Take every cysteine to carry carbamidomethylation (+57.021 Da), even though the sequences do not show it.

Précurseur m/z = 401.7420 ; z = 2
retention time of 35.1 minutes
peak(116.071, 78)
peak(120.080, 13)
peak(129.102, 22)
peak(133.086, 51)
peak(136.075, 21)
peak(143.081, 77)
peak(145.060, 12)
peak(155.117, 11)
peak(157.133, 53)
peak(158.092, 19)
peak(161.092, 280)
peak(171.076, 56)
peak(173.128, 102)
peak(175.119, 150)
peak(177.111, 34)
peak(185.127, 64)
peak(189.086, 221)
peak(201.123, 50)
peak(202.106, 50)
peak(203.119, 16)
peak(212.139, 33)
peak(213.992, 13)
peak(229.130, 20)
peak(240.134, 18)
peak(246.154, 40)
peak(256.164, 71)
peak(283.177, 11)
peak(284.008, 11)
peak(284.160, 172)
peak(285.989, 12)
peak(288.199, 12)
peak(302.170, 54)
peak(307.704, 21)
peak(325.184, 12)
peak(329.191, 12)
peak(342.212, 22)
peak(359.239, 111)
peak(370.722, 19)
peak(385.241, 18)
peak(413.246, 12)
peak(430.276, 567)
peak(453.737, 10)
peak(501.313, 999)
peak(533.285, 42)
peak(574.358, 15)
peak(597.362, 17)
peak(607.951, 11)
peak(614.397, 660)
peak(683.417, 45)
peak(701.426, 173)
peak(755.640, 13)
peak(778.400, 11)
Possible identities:
#1 TSLAALAR (99%)
Theoretical neutral mass: 801.4709 Da
Mass error: -1.7 ppm
Matched intensity: 87%
Bonds covered: 7 of 7
Source protein: Putative RNA-binding protein 15B (RBM15B, Q8NDT2)
Position in protein: 429-436
Species: Homo sapiens
Order taken from the database: none
Peak annotations: int AA 143.081 | int LA-CO 157.133 | y1-NH3 158.092 | a2 161.092 | b2-H2O 171.076 | int SL-CO 173.128 | y1 175.119 | int LA 185.127 | b2 189.086 | int SL 201.123 | y2-NH3 229.130 | y2 246.154 | int LAA 256.164 | b3-H2O 284.160 | b3 302.170 | y6 2+ 307.704 | y3-NH3 342.212 | y3 359.239 | y4-NH3 413.246 | y4 430.276 | y5 501.313 | y6 614.397 | y7-H2O 683.417 | y7 701.426

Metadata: Species of origin: Homo sapiens. Fragmentation method: HCD.